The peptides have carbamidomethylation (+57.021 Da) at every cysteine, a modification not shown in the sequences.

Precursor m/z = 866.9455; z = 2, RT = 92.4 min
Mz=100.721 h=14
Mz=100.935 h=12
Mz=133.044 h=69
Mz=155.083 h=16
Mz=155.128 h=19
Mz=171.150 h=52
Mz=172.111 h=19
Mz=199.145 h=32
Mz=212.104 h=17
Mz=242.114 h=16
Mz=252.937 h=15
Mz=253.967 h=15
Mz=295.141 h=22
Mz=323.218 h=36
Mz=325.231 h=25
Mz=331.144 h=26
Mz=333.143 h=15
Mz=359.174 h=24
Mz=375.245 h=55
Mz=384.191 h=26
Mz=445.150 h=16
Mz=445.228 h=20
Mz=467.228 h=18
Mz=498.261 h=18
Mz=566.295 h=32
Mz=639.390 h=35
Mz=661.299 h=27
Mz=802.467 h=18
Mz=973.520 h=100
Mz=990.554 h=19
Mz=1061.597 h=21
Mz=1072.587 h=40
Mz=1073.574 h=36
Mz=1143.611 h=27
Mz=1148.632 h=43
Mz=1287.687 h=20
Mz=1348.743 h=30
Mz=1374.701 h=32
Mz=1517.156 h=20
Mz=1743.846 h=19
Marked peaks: 155.128 = y1 +K[+8.0142], 325.231 = y3 +AV, 639.390 = y7, 802.467 = y8 +Y, 973.520 = y10 +GN, 1072.587 = y11 +V, 1143.611 = y12 +A, 1287.687 = y14 +SG, 1374.701 = y15 +S, 199.145 = b2 +VV, 359.174 = b3 +C, 661.299 = b7, 171.150 = a2, 133.044 = imm(C(cam))
Peptide call: VVCSSGAVGNYSGGLAVK[+8.0142]
Assignment confidence: 0.99
Modifications: a heavy SILAC label on K18; Monoisotopic mass: 1731.8705 Da; Error: +3.4 ppm; Matched intensity: 47%; Cleavages seen: 10 of 17; Protein: Methylated-DNA--protein-cysteine methyltransferase (MGMT, P16455); Location: 148-165; Taxon: Homo sapiens

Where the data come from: This one is from Homo sapiens. The sample: strain: SNU-5; material: cells; health: stomach cancer; fraction: fraction 7. The proteins were cleaved with trypsin. Instrument and fragmentation method: Q Exactive, HCD.